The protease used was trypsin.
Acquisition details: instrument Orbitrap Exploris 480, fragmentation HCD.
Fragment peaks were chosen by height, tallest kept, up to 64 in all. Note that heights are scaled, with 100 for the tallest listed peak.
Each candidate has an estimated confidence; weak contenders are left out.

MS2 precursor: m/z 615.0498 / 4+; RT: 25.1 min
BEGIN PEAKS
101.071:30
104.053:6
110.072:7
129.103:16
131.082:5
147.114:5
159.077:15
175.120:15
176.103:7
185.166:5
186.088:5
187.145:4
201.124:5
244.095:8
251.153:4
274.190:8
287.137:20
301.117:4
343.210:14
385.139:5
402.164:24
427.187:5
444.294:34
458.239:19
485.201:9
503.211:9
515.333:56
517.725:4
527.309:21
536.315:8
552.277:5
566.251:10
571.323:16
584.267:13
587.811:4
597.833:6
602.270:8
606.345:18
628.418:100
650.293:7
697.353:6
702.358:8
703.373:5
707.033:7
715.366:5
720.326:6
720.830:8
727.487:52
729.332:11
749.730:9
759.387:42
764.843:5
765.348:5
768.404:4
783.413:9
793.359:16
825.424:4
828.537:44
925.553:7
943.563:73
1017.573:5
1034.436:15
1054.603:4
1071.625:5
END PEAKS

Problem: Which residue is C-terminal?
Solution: R, arginine.

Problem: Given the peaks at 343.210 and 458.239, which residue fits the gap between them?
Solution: Peak-to-peak difference 115.029; matches aspartate (D), residue mass 115.027.

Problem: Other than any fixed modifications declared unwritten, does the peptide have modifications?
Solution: No.

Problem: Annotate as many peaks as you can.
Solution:
104.053,immonium M
110.072,immonium H
175.120,y1
186.088,int. GAG
251.153,b2
343.210,y3
458.239,y4
517.725,b8²⁺
566.251,b9²⁺
571.323,y5
650.293,b11²⁺
702.358,y6
703.373,y15-H2O²⁺
720.326,b13-H2O²⁺
720.830,b13-H2O²⁺ isotope
729.332,b13²⁺
759.387,y7
764.843,b14²⁺
765.348,b14²⁺ isotope
793.359,b15²⁺
1034.436,b8

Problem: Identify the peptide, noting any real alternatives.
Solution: IHDTEHWDPPATGAGIGMIDAPR [confident]
Looks chimeric with: TGQDTVLAGIVR, 2+, precursor 615.35. Ions: b2 159.077, y2 274.190, b3 287.137, b4 402.164, y4 444.294, b5 503.211, y5 515.333, y6 628.418, b7 715.366, y7 727.487, y8 828.537, y9 943.563, y10 1071.625